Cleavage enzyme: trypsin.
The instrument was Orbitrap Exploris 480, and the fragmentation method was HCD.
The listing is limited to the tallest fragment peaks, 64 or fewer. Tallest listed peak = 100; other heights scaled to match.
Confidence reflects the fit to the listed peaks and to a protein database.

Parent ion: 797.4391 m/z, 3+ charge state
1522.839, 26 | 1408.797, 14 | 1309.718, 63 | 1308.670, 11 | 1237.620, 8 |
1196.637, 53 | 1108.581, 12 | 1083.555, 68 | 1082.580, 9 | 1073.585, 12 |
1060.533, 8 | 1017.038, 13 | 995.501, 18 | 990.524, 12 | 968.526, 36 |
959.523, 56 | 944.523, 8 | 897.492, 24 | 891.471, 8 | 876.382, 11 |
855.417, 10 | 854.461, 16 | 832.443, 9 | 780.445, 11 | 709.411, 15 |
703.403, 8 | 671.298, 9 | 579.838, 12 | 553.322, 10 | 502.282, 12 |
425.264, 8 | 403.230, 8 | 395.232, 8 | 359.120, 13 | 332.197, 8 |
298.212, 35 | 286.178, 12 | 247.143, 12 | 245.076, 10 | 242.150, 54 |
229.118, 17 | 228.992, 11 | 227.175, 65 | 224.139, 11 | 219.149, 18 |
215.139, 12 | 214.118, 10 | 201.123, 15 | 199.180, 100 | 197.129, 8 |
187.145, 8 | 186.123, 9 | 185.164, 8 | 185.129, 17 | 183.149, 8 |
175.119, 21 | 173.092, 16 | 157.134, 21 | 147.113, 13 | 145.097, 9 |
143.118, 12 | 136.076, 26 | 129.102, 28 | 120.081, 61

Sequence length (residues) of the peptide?
Number of residues: 22.

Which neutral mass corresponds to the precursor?
Subtract 1.00728 from the m/z and multiply the result by 3: 2389.295 Da.

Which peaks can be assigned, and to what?
145.097 is int. AT-CO, 157.134 is int. IA-CO, 173.092 is int. AT, 175.119 is y1+, 185.129 is int. IA, 186.123 is int. NV-CO, 199.180 is a2+, 201.123 is int. ID-CO, 214.118 is int. NV, 227.175 is b2+, 229.118 is int. ID, 245.076 is int. DE, 298.212 is b3+, 359.120 is int. DEN, 425.264 is y3+, 553.322 is y4+, 709.411 is y6+, 897.492 is y8+, 968.526 is y9+, 990.524 is y18++, 1082.580 is y20++, 1083.555 is y10+, 1196.637 is y11+, 1309.718 is y12+, 1408.797 is y13+, 1522.839 is y14+

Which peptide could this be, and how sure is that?
IIAIDENVNVLIDATSGVQHLR
Probability correct: 0.99

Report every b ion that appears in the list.
b2 and b3.

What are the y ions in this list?
y1, y3, y4, y6, y8, y9, y10, y11, y12, y13, y14, y18 and y20.